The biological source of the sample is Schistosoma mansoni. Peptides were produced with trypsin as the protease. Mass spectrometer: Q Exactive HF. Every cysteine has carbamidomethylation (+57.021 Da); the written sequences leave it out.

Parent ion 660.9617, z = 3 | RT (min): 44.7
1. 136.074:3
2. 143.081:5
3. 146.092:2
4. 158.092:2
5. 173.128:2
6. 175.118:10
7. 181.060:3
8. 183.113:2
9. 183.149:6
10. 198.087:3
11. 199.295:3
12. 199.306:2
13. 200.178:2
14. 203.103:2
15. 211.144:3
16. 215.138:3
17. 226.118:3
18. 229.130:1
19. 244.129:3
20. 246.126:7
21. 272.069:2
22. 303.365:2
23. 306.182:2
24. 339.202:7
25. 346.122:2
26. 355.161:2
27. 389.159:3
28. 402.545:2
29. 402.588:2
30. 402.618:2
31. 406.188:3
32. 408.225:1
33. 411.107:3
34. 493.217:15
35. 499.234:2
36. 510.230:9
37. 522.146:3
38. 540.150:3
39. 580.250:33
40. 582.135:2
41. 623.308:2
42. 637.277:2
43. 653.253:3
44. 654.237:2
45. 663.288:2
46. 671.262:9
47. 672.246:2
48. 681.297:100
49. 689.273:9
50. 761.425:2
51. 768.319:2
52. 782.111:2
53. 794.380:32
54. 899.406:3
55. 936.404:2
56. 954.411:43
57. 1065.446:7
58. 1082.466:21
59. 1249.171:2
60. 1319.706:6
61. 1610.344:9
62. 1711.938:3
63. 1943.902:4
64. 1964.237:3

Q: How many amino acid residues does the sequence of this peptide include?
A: 18 amino acid residues.

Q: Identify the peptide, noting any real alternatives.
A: AATEDNSPIQCITSSCAR (confident)

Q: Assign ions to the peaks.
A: y1 +R at 175.118; y3 +CA at 406.188; y4 +S at 493.217; y5 +S at 580.250; y6 +T at 681.297; y7 +I at 794.380; y8 +C at 954.411; y9 +Q at 1082.466; b2 +AA at 143.081; b3 +T at 244.129; b7 at 689.273; b9 +PI at 899.406; y1-NH3 at 158.092; y2-NH3 at 229.130; y3-NH3 at 389.159; y6-H2O at 663.288; y8-H2O at 936.404; y9-NH3 at 1065.446; b3-H2O at 226.118; b4-H2O at 355.161; b7-H2O at 671.262; b7-NH3 at 672.246; b8-H2O at 768.319; internal PI-CO at 183.149; internal PI at 211.144; internal IT at 215.138; internal PIQ at 339.202; internal TED at 346.122; internal PIQC at 499.234

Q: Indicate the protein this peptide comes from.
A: TROVE domain-containing protein (A0A5K4F375), residues 2323 to 2340; number of other genes with the same peptide: 2.

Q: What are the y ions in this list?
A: y1, y3, y4, y5, y6, y7, y8 and y9.

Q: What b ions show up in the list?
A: b2, b3, b7 and b9.

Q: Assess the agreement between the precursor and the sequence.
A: The expected m/z is 660.9632, making the error -2.2 ppm.